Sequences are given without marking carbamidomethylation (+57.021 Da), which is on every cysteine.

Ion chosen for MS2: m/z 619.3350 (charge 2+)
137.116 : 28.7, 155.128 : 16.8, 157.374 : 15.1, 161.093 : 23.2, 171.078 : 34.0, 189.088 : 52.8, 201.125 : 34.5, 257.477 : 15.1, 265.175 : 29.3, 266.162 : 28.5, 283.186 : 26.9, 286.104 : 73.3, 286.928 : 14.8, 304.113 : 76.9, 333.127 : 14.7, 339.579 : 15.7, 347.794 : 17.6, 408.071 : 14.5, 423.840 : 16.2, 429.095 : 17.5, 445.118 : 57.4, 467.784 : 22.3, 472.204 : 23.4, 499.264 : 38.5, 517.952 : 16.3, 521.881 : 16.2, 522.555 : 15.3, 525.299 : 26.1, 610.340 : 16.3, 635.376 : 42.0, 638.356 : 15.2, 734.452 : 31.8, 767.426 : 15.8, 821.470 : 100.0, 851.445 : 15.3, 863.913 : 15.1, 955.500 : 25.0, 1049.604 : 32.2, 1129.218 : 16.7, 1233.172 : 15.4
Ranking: {"STDISVK[Label:13C(6)15N(2)]TDQK[Label:13C(6)15N(2)]": "99%"}
Modifications: a heavy SILAC label on K7 and a heavy SILAC label on K11 | Intensity explained: 68% | Backbone bonds with an ion: 8 of 10 | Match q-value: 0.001 | Source protein: Osmotically-inducible protein Y (osmY, P0AFH8) | Location: 75-85 | Taxon: Escherichia coli | Observed mass: 1236.655 Da
What each peak is:
y1-H2O: 137.116
y1: 155.128
a2: 161.093
b2-H2O: 171.078
b2: 189.088
int. IS: 201.125
y2-H2O: 265.175
y2-NH3: 266.162
y2: 283.186
b3-H2O: 286.104
b3: 304.113
y8(2+): 467.784
y4: 499.264
y9(2+): 525.299
prec-H2O(2+): 610.340
y5: 635.376
y6: 734.452
y7: 821.470
b9: 955.500
y9: 1049.604

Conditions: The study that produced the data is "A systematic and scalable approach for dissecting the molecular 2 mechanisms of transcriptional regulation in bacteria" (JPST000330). The sample was taken from Escherichia coli. Enzyme: trypsin. The mass spectrometer used was LTQ Orbitrap Elite, with HCD as the fragmentation method.